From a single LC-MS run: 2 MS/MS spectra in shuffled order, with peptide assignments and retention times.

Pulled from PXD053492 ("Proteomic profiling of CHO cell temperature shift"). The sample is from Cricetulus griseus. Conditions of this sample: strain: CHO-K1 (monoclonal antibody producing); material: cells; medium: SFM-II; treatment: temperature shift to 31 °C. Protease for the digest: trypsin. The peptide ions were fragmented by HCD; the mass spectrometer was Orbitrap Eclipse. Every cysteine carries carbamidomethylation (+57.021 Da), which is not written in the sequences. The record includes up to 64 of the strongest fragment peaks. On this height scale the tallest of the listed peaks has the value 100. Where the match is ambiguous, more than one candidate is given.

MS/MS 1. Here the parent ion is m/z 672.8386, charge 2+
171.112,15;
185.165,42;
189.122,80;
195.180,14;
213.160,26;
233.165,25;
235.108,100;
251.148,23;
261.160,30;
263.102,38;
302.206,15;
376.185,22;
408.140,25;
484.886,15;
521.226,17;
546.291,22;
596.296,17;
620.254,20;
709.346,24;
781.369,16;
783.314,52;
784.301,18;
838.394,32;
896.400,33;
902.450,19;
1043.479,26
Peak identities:
171.112 y2-H2O+
189.122 y2+
233.165 internal FL-CO
235.108 a2+
261.160 internal FL
263.102 b2+
302.206 y3+
376.185 b3+
408.140 internal DEY
521.226 internal LDEY
620.254 b5+
783.314 b6+
896.400 b7+
Interpretation: DFLDEYIFLAV
P(correct): 0.99
Retention time: 151.9 min

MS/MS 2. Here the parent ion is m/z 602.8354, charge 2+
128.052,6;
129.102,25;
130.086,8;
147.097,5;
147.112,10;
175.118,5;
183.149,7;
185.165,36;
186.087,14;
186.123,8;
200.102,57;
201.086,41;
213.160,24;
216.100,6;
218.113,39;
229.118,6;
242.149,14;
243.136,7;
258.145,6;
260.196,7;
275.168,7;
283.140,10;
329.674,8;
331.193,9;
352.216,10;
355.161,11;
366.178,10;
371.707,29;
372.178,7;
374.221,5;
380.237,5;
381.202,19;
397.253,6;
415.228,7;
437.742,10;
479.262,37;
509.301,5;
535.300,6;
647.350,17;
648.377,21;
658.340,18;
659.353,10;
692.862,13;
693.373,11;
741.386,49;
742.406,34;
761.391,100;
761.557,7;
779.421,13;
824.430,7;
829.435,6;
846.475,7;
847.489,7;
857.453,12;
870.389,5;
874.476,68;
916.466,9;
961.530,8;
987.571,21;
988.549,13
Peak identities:
200.102 y2-H2O+
201.086 y2-NH3+
218.113 y2+
283.140 internal PAN
331.193 y3+
366.178 b3+
381.202 b7++
437.742 b8++
479.262 b4+
647.350 b6+
761.391 b7+
857.453 b8-NH3+
874.476 b8+
987.571 b9+
Interpretation: HEVLPANLIQA
P(correct): 0.99
Retention time: 81.1 min